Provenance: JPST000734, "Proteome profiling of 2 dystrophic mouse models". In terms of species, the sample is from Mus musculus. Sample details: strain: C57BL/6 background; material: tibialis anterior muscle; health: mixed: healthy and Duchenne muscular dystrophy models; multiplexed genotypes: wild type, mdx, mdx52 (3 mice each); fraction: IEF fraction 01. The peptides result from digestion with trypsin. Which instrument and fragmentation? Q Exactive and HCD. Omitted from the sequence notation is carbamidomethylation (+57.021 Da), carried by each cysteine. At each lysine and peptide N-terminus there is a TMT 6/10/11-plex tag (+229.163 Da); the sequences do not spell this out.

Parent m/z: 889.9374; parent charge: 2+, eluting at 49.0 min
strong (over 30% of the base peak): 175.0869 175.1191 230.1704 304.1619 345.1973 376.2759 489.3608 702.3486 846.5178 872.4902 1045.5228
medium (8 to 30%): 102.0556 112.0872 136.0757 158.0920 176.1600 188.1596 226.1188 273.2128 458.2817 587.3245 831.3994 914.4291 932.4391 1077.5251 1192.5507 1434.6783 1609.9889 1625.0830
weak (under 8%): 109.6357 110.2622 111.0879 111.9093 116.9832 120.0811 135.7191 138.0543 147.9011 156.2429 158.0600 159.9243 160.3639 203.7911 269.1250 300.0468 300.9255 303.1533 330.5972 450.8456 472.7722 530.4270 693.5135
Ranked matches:
#1 DLEDETLW(ox)VEER: 70%
Measured neutral mass: 1777.860 Da
Interpreted peaks:
y1+ 175.1191
y2+ 304.1619
y8+ 1077.5251
y9+ 1192.5507
y11+ 1434.6783
b1+ 345.1973
b2+ 458.2817
b3+ 587.3245
b4+ 702.3486
b5+ 831.3994
b6+ 932.4391
b7+ 1045.5228
y1-NH3+ 158.0920
b6-H2O+ 914.4291
immonium E 102.0556
immonium R-NH3 112.0872
cleaved tag 230.1704